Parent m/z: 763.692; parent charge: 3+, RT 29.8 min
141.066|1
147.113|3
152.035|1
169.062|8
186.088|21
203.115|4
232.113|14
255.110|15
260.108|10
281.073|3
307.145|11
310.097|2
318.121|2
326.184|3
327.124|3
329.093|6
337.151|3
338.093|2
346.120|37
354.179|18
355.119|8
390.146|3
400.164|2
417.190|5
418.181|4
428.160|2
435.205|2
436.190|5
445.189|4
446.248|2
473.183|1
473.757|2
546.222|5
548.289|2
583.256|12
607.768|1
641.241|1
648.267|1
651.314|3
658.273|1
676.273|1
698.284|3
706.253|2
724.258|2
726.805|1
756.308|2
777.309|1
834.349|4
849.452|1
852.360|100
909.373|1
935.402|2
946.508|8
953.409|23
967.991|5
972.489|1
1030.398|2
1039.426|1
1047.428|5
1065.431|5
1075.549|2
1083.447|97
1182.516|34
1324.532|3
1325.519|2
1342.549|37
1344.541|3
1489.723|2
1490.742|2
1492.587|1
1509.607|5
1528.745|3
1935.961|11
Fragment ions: 147.113 y1 | 435.205 y3 | 548.289 y4 | 849.452 y7 | 946.508 y8 | 473.757 y8(2+) | 1075.549 y9 | 1489.723 y13 | 967.991 y17(2+) | 355.119 b2 | 607.768 b10(2+) | 417.190 y3-H2O | 418.181 y3-NH3 | 327.124 a2
Leading candidate: C(cam)H(cam)PGYKPTTDEPTTVIC(cam)QK (confidence 20%); else (cam)-C(cam)HPGYKPTTDEPTTVIC(cam)QK (confidence 20%); else something else (confidence 60%)
The fragments leave the site open.
Neutral mass: 2288.054 Da

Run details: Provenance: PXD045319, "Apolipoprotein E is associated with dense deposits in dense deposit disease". The specimen is from Homo sapiens. Conditions of this sample: material: laser-microdissected glomeruli (FFPE kidney biopsy); clinical group: dense deposit disease. Peptides were generated by digestion with trypsin.